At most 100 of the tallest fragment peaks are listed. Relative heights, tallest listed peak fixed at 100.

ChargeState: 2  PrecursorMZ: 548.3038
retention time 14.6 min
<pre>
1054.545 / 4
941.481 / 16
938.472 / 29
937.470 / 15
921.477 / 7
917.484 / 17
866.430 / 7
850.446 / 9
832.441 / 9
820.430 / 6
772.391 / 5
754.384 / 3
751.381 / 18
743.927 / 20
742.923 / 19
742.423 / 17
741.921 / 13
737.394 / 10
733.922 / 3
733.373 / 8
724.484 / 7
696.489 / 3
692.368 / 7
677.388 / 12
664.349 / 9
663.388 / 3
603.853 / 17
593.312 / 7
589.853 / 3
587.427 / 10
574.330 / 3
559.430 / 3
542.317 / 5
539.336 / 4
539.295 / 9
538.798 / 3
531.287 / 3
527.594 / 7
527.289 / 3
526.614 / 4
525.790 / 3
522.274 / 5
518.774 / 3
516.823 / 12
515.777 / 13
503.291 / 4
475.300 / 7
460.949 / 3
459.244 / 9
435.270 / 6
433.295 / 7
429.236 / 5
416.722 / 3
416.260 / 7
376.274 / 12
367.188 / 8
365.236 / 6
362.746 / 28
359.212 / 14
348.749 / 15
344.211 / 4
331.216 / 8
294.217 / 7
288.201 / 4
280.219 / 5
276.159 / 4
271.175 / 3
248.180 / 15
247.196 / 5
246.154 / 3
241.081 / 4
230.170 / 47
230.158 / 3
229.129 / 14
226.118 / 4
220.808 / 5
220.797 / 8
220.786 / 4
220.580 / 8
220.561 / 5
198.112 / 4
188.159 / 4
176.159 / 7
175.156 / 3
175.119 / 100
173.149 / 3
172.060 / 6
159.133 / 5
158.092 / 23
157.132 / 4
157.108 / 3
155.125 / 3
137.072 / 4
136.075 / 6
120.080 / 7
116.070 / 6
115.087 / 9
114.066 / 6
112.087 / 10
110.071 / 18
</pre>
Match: (+229.16)-EYAASVAR
Confidence: 99%
Close rivals: -
Elemental formula: C45[13C]4H79N12[15N]O15
Precursor mass error: +0.7 ppm
Share of listed intensity explained: 35%
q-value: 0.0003
Protein's organism: Oceanidesulfovibrio marinus
Neutral mass: 1094.593 Da
Order not fixed by the main ion series: none
Matched peaks: Imm-R-NH3 at 112.087 | Imm-Y at 136.075 | y(1)-H2O at 157.108 | y(1)-NH3 at 158.092 | y(1) at 175.119 | y(2)-NH3 at 229.129 | intact tag at 230.170 | y(2) at 246.154 | a(1) at 331.216 | b(1) at 359.212 | y(5) at 503.291 | b(2) at 522.274 | parent-H2O++ at 539.295 | y(6) at 574.330 | b(3) at 593.312 | b(4) at 664.349 | b(5)-H2O at 733.373 | y(7) at 737.394 | b(5) at 751.381 | b(6)-H2O at 832.441 | b(6) at 850.446 | b(7) at 921.477
Likely also present: (+229.16)-K(+229.16)HPQQEFIR, 3+, precursor 547.66. Ions: y(2) at 288.201 | y(3) at 435.270 | y(5) at 692.368 | b(2) at 724.484 | y(6) at 820.430 | y(7) at 917.484 | y(8) at 1054.545

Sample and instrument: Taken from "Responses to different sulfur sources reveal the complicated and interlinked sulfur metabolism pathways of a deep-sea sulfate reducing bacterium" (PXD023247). The sample was taken from Oceanidesulfovibrio marinus. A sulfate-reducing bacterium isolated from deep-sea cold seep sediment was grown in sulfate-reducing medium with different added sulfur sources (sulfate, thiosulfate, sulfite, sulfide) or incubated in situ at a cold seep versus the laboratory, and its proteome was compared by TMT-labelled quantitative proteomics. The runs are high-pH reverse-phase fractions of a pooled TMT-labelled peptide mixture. Conditions of this sample: run type: fraction series; strain: CS1; material: cells. Protein cleavage by trypsin. Spectra were acquired by HCD fragmentation; the instrument was Q Exactive Plus.